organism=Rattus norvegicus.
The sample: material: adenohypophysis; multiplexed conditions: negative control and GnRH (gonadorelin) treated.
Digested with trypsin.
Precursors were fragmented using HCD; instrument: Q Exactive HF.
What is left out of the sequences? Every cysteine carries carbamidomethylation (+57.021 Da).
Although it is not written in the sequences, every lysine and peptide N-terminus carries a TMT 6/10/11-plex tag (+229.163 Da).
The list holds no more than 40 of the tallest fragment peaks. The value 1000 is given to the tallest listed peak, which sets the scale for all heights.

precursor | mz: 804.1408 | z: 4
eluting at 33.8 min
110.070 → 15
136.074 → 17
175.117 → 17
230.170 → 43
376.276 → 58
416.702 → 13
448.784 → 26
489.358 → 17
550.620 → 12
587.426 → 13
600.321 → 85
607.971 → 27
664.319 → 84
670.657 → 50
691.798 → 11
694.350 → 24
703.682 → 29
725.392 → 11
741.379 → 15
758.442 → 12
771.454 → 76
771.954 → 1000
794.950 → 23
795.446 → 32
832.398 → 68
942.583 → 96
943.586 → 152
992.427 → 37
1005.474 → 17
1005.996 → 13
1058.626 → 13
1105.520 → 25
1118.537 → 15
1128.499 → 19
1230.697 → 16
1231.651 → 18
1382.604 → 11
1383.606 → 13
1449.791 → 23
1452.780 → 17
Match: KPPDAGGCVHGDGDMGVLCPTGCELR
Assignment confidence: very likely
Modifications: only the fixed ones
Elemental formula: C127[13C]8H219N37[15N]2O43S4
Calculated monoisotopic mass: 3212.5241 Da
Mass error: +3.1 ppm
Bond coverage: 9 of 25
Protein's organism: Rattus norvegicus
Measured neutral mass: 3212.534 Da
Stretches of unproven order: P2-D4, A5-D12, G13-D14, M15-G16, P20-L25
Peak identities:
175.117  y1
832.398  y7
416.702  y7 2+
992.427  y8
1105.520  y9
587.426  b1
448.784  b4 2+
550.620  b12 3+
607.971  b14 3+
1005.474  b16 2+
670.657  b16 3+
703.682  b17 3+
741.379  b18 3+
110.070  imm(H)
230.170  cleaved tag